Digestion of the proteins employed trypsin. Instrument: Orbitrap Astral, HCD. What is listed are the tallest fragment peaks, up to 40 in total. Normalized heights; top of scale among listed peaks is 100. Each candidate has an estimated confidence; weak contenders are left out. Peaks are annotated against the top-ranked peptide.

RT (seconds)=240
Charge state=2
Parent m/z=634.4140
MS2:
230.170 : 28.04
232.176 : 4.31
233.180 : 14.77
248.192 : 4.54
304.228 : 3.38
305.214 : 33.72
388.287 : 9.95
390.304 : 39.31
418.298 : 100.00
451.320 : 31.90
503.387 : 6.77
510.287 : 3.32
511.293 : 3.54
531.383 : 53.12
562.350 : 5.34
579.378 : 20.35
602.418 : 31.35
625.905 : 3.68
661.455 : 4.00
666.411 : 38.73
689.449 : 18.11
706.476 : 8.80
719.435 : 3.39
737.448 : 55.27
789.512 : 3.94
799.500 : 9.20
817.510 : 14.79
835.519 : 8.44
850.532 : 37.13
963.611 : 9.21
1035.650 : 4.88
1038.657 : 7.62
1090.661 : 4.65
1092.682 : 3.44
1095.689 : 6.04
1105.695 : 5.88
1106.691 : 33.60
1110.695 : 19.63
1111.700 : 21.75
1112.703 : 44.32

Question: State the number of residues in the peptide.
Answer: Residue count: 7.

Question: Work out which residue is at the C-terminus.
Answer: Lysine [K].

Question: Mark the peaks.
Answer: y(1) +K[TMTpro] = 451.320; y(3) +GA = 579.378; y(4) +S = 666.411; y(5) +A = 737.448; y(6) +L = 850.532; b(1) +[TMTpro]-L = 418.298; b(2) +L = 531.383; b(3) +A = 602.418; b(4) +S = 689.449; b(6) +GA = 817.510; y(3)-NH3 = 562.350; y(5)-H2O = 719.435; b(6)-H2O = 799.500; a(1) = 390.304; a(2) = 503.387; a(4) = 661.455; a(6) = 789.512; precursor-NH3^2 = 625.905; intact tag = 305.214

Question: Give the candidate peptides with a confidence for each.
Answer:
- [TMTpro]-LLASGAK[TMTpro]: very strong, 98%